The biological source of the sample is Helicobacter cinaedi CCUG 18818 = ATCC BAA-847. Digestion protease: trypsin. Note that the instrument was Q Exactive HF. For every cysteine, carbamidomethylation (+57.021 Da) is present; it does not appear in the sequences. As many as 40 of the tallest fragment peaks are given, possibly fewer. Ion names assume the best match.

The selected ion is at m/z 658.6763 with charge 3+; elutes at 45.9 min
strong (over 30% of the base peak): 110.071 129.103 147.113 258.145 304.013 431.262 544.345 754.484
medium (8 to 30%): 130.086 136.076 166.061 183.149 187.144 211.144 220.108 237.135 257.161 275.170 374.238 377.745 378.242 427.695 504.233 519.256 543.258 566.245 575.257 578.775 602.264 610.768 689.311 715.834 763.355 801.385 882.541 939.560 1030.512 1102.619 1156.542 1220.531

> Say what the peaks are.
147.11  y1
275.17  y2
374.24  y3
431.26  y4
544.35  y5
754.48  y7
377.75  y7^2
882.54  y9
939.56  y10
1102.62  y11
129.10  b2^2
519.26  b4
575.26  b10^2
1220.53  b11
610.77  b11^2
715.83  b13^2
130.09  y1-17
257.16  y2-18
258.15  y2-17
427.70  b7-18^2
566.25  b10-18^2
1156.54  b11-64
602.26  b11-17^2
183.15  internal PL-28
211.14  internal PL
110.07  Imm-H
136.08  Imm-Y

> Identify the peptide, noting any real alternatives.
KKM(+15.99)DHSEYGGAPLLGVQK
Assignment confidence: high
Runners-up: none close

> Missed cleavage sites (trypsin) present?
No cut occurred after K1 and K2, so the count is 2.

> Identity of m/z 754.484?
m/z 754.484: y7, the last 7 residues (PLLGVQK), charge 1+.